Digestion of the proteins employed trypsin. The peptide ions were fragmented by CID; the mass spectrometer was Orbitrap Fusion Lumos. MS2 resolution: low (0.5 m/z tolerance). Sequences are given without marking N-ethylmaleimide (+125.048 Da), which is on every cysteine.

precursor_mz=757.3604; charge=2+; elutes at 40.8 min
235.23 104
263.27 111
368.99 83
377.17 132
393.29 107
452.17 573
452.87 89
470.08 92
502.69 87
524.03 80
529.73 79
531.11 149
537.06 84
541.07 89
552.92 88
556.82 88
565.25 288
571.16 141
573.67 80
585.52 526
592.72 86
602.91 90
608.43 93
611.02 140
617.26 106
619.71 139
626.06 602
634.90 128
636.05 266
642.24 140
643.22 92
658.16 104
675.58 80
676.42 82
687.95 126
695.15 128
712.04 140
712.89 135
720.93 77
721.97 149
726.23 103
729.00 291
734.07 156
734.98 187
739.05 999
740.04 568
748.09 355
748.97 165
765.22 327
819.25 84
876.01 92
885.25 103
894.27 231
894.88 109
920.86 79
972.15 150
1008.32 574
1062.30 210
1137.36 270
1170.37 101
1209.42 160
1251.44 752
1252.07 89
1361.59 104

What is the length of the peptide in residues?
It contains 13 residues.

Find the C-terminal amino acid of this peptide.
Lysine, i.e. K.

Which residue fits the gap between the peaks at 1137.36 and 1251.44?
Observed 114.08, residue mass 114.04, matched to asparagine (N).

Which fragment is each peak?
  452.17 y4
  565.25 y5
  765.22 y7
  894.27 y8
  1008.32 y9
  1137.36 y10
  1251.44 y11
  626.06 y11^2
  1062.30 b9
  1209.42 b10
  748.09 precursor-18^2

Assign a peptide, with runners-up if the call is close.
1) YVNENEEAIFGTK	0.99

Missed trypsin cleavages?
None were missed.

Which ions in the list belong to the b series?
b9 and b10.

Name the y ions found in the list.
y4, y5, y7, y8, y9, y10 and y11.